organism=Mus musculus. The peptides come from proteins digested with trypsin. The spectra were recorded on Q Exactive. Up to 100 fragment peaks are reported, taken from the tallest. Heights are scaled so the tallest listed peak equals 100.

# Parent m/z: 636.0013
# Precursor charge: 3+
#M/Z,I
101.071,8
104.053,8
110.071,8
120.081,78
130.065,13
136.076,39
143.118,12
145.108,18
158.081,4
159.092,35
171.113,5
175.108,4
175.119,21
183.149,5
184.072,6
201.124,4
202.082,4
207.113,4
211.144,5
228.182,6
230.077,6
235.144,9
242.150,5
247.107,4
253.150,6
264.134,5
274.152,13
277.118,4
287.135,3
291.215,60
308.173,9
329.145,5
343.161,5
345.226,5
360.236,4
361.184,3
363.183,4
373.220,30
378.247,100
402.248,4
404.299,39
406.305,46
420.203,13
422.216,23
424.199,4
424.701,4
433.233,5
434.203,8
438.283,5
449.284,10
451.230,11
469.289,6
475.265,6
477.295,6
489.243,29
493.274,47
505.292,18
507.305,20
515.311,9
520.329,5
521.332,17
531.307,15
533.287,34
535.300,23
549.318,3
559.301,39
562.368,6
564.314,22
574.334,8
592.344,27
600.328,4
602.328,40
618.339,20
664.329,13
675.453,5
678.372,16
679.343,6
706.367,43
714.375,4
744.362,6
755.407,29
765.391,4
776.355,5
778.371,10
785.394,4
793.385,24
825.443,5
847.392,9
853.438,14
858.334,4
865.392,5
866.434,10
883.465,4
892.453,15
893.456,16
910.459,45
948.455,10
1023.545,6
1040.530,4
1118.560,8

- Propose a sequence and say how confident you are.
  [+144.1021]-EVWFFGLQYVDSK[+144.1021] (99%)

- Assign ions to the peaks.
  101.071: immonium Q, 120.081: immonium F, 136.076: immonium Y, 143.118: int GL-28, 145.108: intact tag, 159.092: immonium W, 171.113: int GL, 242.150: int LQ, 274.152: b1, 291.215: y1, 345.226: a2, 360.236: y2-18, 373.220: b2, 378.247: y2, 433.233: y6-18^2+, 475.265: y3-18, 493.274: y3, 531.307: a3, 559.301: b3, 574.334: y4-18, 592.344: y4, 678.372: a4, 706.367: b4, 755.407: y5, 825.443: a5, 853.438: b5, 866.434: y6-17, 883.465: y6, 892.453: b6-18, 893.456: b6-18 M+1, 910.459: b6, 1023.545: b7

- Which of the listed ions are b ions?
  b1, b2, b3, b4, b5, b6 and b7.

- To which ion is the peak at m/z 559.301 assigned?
  You are looking at b3 at m/z 559.301, which corresponds to the first 3 residues (EVW), charge 1+.

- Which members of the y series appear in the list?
  y1, y2, y3, y4, y5 and y6.